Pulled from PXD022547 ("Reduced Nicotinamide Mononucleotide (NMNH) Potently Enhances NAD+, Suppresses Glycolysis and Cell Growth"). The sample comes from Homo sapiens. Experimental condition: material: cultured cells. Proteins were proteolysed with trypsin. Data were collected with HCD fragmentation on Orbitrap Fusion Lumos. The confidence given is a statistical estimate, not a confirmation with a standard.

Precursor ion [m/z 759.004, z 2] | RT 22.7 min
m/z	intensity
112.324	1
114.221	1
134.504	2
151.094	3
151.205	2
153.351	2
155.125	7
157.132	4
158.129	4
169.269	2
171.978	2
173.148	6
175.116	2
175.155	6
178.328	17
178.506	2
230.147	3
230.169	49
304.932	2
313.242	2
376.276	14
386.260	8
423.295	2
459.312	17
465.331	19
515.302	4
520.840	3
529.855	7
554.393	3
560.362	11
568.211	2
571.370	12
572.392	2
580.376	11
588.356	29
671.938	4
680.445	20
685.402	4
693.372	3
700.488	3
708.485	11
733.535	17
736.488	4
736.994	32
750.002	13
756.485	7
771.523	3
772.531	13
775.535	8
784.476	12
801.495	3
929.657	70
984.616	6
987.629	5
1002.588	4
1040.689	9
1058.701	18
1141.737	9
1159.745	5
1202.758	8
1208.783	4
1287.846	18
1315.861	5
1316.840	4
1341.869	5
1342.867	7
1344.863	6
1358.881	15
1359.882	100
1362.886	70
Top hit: TK[TMT6plex]EPVK[TMT6plex]K[TMT6plex]
ID confidence: 98%
Modified residues: a TMT 6/10/11-plex tag on K2, a TMT 6/10/11-plex tag on K6 and a TMT 6/10/11-plex tag on K7
Elemental formula: C61[13C]12H128N13[15N]3O17
Calculated mass: 1515.9957 Da
Share of listed intensity explained: 41%
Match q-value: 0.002
Protein: Heterogeneous nuclear ribonucleoprotein D0 (HNRNPD, Q14103)
Protein positions: 177-183
Protein's organism: Homo sapiens
Observed mass: 1515.993 Da
Peaks accounted for:
- 230.169: whole tag
- 376.276: y1
- 459.312: b2
- 465.331: y4(2+)
- 529.855: y5(2+)
- 560.362: a3
- 571.370: b6(2+)
- 588.356: b3
- 685.402: b4
- 708.485: y6(2+)
- 733.535: y2
- 750.002: precursor-18(2+)
- 756.485: a5
- 784.476: b5
- 929.657: y4
- 1040.689: y5-18
- 1058.701: y5
- 1141.737: b6